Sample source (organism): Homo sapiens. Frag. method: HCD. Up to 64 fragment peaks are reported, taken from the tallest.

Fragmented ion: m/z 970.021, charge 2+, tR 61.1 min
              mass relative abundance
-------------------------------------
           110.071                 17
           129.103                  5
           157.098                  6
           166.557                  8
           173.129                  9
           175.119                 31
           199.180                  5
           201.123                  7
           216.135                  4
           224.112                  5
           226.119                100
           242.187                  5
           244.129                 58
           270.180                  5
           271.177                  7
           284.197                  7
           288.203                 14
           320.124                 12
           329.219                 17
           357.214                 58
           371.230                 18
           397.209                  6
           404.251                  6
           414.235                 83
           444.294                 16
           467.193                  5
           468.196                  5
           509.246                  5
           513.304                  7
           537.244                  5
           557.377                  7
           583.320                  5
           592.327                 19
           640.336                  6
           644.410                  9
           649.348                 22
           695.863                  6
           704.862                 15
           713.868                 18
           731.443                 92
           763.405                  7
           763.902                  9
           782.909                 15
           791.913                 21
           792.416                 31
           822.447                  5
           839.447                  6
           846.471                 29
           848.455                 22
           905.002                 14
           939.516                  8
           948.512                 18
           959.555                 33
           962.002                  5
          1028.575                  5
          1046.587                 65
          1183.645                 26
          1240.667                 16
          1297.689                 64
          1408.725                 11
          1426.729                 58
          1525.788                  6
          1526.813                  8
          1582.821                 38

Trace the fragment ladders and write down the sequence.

In neutral form, the 2+ precursor at m/z 970.021 has a mass of 1938.027 Da.

With water plus a proton (19.018) as the starting point, the y ladder from the C-terminus reads:
y1 175.119: +156.101 = R
y2 288.203: +113.084 = L/I
y(n) 444.294: +156.091 = tentatively R, or G + V, order unknown
y(n) 557.377: +113.083 = L/I
y(n) 644.410: +87.033 = S
y(n) 731.443: +87.033 = S
y(n) 846.471: +115.028 = D
y(n) 959.555: +113.084 = L/I
y(n) 1046.587: +87.032 = S
y(n) 1183.645: +137.058 = H
y(n) 1240.667: +57.022 = G
y(n) 1297.689: +57.022 = G
y(n) 1426.729: +129.040 = E
y(n) 1525.788: +99.059 = V
y(n) 1582.821: +57.033 = G
Remainder from the last y ion to MH+: 356.21 = an open gap

b series | from N-terminus | start H+ (1.007):
b2 244.129: +243.122 = tentatively D + K, or R + S, order unknown
b3 357.214: +113.085 = L/I
b4 414.235: +57.021 = G
b5 513.304: +99.069 = V

Reading, N- to C-terminus: [243.122 Da]LGVEGGHSLDSSL[156.091 Da]LR (unresolved stretches are given as masses). Read L as L or I.

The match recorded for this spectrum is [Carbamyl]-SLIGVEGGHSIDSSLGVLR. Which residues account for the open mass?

Gap 243.122 -> [Carbamyl]-SL (243.122)
Gap 156.091 -> GV (156.090)
Total: 1938.017 Da calculated, 1938.027 Da from the precursor.

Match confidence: 99%
Identified fragments: b2-H2O at 226.119, y7 at 731.443, b4 at 414.235, y10 at 1046.587, y13 at 1297.689, b3 at 357.214, y14 at 1426.729, b2 at 244.129, y16 at 1582.821, y9 at 959.555, y16^2 isotope at 792.416, y1 at 175.119, y8 at 846.471, y11 at 1183.645, y13^2 at 649.348, y17^2 at 848.455, y16^2 at 791.913, y11^2 at 592.327, y14^2 at 713.868, a3 at 329.219, immonium H at 110.071, y12 at 1240.667, y4 at 444.294, y16-H2O^2 at 782.909, y14-H2O^2 at 704.862, y2 at 288.203, y18^2 at 905.002, y14-H2O at 1408.725, int SI-CO at 173.129, y15^2 isotope at 763.902, y6 at 644.410, y5 at 557.377, int SI at 201.123, y2-NH3 at 271.177, b5 at 513.304, int LIG at 284.197, y15^2 at 763.405, y13-H2O^2 at 640.336, y15 at 1525.788, y17-H2O^2 at 839.447, int GV at 157.098, y10-H2O at 1028.575, int IGV at 270.180, int GV-CO at 129.103, y11-H2O^2 at 583.320, a2 at 216.135